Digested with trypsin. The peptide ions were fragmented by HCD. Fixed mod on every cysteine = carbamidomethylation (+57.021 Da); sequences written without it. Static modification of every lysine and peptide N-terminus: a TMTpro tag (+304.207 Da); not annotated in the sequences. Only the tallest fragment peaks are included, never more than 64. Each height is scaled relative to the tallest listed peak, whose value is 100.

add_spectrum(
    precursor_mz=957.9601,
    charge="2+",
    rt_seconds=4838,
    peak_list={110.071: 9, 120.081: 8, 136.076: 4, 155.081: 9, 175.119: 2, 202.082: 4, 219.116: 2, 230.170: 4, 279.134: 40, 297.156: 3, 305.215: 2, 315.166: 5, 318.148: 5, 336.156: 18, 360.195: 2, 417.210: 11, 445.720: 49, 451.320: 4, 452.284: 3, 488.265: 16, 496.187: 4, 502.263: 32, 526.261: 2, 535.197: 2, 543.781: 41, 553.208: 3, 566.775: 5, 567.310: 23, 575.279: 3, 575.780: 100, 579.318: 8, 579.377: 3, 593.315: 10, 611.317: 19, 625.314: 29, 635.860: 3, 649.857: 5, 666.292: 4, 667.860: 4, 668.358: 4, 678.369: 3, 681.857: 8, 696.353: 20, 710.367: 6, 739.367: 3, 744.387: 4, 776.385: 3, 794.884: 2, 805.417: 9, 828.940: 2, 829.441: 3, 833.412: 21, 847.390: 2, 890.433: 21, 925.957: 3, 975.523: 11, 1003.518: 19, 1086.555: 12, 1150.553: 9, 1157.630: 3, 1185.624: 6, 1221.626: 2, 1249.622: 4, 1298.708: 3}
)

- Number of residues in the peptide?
  Peptide length = 14 residues.

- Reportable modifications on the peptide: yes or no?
  Yes, oxidation on M7.

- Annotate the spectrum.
  279.13: y2 | 336.16: y3 | 496.19: y4 | 553.21: y5 | 666.29: y6 | 452.28: b1 | 567.31: b2 | 696.35: b3 | 833.41: b4 | 890.43: b5 | 1003.52: b6 | 1150.55: b7 | 575.78: b7++ | 1249.62: b8 | 625.31: b8++ | 681.86: b9++ | 710.37: b10++ | 1086.56: b7-CH4SO | 566.78: b7-H2O++ | 1185.62: b8-CH4SO | 1298.71: b9-CH4SO | 668.36: a3 | 805.42: a4 | 975.52: a6 | 1221.63: a8 | 925.96: precursor-CH4SO++ | 155.08: int. GP | 318.15: int. GIM[+15.9949] | 360.20: int. IM[+15.9949]V | 110.07: imm H | 120.08: imm F | 136.08: imm Y | 305.22: intact tag

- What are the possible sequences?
  FDEHGIM[+15.9949]VLGCGPY
Match probability: 0.99